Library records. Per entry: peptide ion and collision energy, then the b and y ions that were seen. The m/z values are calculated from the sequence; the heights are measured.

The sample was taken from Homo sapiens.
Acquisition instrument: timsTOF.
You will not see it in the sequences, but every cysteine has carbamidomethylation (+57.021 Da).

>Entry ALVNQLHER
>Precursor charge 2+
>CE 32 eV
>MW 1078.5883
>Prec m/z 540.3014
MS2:
• 185.128 -> I=7 [b2]
• 304.162 -> I=34 [y2]
• 398.240 -> I=13 [b4]
• 441.220 -> I=39 [y3]
• 526.298 -> I=12 [b5]
• 554.305 -> I=49 [y4]
• 682.363 -> I=19 [y5]
• 776.441 -> I=6 [b7]
• 796.406 -> I=100 [y6]
• 895.474 -> I=44 [y7]
• 905.484 -> I=6 [b8]
• 1008.559 -> I=8 [y8]

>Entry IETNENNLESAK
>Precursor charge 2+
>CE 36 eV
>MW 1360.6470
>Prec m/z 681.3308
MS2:
• 218.150 -> I=32 [y2]
• 243.134 -> I=40 [b2]
• 305.182 -> I=91 [y3]
• 344.182 -> I=24 [b3]
• 434.225 -> I=100 [y4]
• 458.225 -> I=27 [b4]
• 547.309 -> I=76 [y5]
• 587.267 -> I=25 [b5]
• 661.352 -> I=6 [y6]
• 775.394 -> I=24 [y7]
• 815.353 -> I=24 [b7]
• 904.437 -> I=58 [y8]
• 928.437 -> I=15 [b8]
• 1018.480 -> I=52 [y9]
• 1057.480 -> I=28 [b9]
• 1119.528 -> I=81 [y10]
• 1248.570 -> I=37 [y11]

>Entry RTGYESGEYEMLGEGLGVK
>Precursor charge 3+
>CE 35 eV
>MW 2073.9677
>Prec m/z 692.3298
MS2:
• 303.203 -> I=66 [y3]
• 473.308 -> I=46 [y5]
• 522.225 -> I=24 [b9^2]
• 586.746 -> I=33 [b10^2]
• 598.305 -> I=29 [y11^2]
• 602.351 -> I=38 [y6]
• 607.283 -> I=31 [b5]
• 652.267 -> I=36 [b11^2]
• 659.372 -> I=100 [y7]
• 694.315 -> I=9 [b6]
• 751.337 -> I=34 [b7]
• 772.456 -> I=35 [y8]
• 880.380 -> I=67 [b8]
• 903.497 -> I=29 [y9]
• 1032.539 -> I=23 [y10]
• 1043.443 -> I=12 [b9]
• 1172.485 -> I=32 [b10]
• 1303.526 -> I=23 [b11]
• 1416.610 -> I=27 [b12]

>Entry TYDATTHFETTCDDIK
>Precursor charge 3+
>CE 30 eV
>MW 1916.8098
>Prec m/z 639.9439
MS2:
• 260.197 -> I=24 [y2]
• 265.118 -> I=24 [b2]
• 375.224 -> I=7 [y3]
• 380.145 -> I=22 [b3]
• 451.182 -> I=10 [b4]
• 469.206 -> I=13 [b8^2]
• 490.251 -> I=15 [y4]
• 491.213 -> I=12 [y8^2]
• 552.230 -> I=10 [b5]
• 564.747 -> I=12 [y9^2]
• 633.277 -> I=30 [y10^2]
• 634.775 -> I=4 [b11^2]
• 650.281 -> I=15 [y5]
• 653.278 -> I=9 [b6]
• 683.801 -> I=7 [y11^2]
• 734.325 -> I=31 [y12^2]
• 751.329 -> I=12 [y6]
• 769.843 -> I=30 [y13^2]
• 790.337 -> I=7 [b7]
• 827.357 -> I=100 [y14^2]
• 829.817 -> I=12 [b14^2]
• 852.377 -> I=10 [y7]
• 908.888 -> I=38 [y15^2]
• 937.405 -> I=1 [b8]
• 981.419 -> I=15 [y8]
• 1128.488 -> I=14 [y9]
• 1265.547 -> I=7 [y10]
• 1268.543 -> I=11 [b11]

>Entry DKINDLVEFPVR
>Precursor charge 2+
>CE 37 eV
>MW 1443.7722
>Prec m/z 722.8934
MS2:
• 244.129 -> I=48 [b2]
• 357.213 -> I=50 [b3]
• 371.240 -> I=75 [y3]
• 471.256 -> I=73 [b4]
• 518.309 -> I=67 [y4]
• 586.283 -> I=44 [b5]
• 647.351 -> I=86 [y5]
• 699.367 -> I=27 [b6]
• 746.420 -> I=100 [y6]
• 798.436 -> I=67 [b7]
• 859.504 -> I=47 [y7]
• 927.478 -> I=65 [b8]
• 974.531 -> I=32 [y8]
• 1088.573 -> I=61 [y9]
• 1201.658 -> I=42 [y10]
• 1270.668 -> I=57 [b11]

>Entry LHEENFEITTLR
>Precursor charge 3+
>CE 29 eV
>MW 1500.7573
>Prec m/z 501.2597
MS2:
• 380.193 -> I=37 [b3]
• 389.251 -> I=34 [y3]
• 490.298 -> I=100 [y4]
• 509.235 -> I=47 [b4]
• 603.382 -> I=67 [y5]
• 623.278 -> I=27 [b5]
• 732.425 -> I=21 [y6]
• 770.347 -> I=58 [b6]
• 899.389 -> I=6 [b7]

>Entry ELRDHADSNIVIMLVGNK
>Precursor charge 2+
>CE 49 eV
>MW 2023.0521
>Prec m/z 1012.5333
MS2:
• 318.177 -> I=36 [y3]
• 417.246 -> I=91 [y4]
• 661.370 -> I=75 [y6]
• 774.454 -> I=9 [y7]
• 837.385 -> I=60 [b7]
• 873.523 -> I=57 [y8]
• 1038.460 -> I=62 [b9]
• 1187.682 -> I=100 [y11]
• 1250.612 -> I=40 [b11]
• 1363.696 -> I=37 [b12]

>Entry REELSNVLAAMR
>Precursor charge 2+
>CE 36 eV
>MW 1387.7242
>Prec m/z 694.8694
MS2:
• 377.197 -> I=100 [y3]
• 448.234 -> I=26 [y4]
• 561.318 -> I=59 [y5]
• 615.310 -> I=21 [b5]
• 660.386 -> I=34 [y6]
• 729.353 -> I=7 [b6]
• 774.429 -> I=35 [y7]
• 828.421 -> I=34 [b7]
• 861.461 -> I=55 [y8]
• 941.505 -> I=34 [b8]
• 974.545 -> I=46 [y9]
• 1083.579 -> I=56 [b10]
• 1214.620 -> I=32 [b11]
• 1232.630 -> I=28 [y11]

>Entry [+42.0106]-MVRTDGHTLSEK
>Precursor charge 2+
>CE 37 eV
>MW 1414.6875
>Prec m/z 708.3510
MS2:
• 363.187 -> I=99 [y3]
• 476.271 -> I=47 [y4]
• 577.319 -> I=80 [y5]
• 645.302 -> I=100 [b5]
• 839.383 -> I=51 [b7]
• 940.431 -> I=62 [b8]
• 1053.515 -> I=69 [b9]

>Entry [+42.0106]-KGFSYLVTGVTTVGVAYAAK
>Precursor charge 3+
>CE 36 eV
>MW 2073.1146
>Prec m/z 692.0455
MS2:
• 440.250 -> I=33 [y9^2]
• 452.250 -> I=41 [y4]
• 462.235 -> I=33 [b4]
• 523.287 -> I=31 [y5]
• 540.308 -> I=16 [y11^2]
• 598.322 -> I=14 [b11^2]
• 622.356 -> I=31 [y6]
• 679.377 -> I=100 [y7]
• 776.424 -> I=11 [b15^2]
• 778.446 -> I=26 [y8]
• 879.493 -> I=24 [y9]
• 952.512 -> I=23 [y19^2]
• 980.541 -> I=30 [y10]
• 995.520 -> I=15 [b9]
• 1094.588 -> I=19 [b10]
• 1237.679 -> I=46 [y13]

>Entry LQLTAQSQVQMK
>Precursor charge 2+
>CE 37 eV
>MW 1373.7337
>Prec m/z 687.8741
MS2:
• 242.150 -> I=73 [b2]
• 355.234 -> I=50 [b3]
• 406.212 -> I=48 [y3]
• 456.282 -> I=66 [b4]
• 505.280 -> I=84 [y4]
• 633.339 -> I=43 [y5]
• 720.371 -> I=80 [y6]
• 848.429 -> I=58 [y7]
• 919.467 -> I=100 [y8]
• 1020.514 -> I=12 [y9]
• 1133.598 -> I=49 [y10]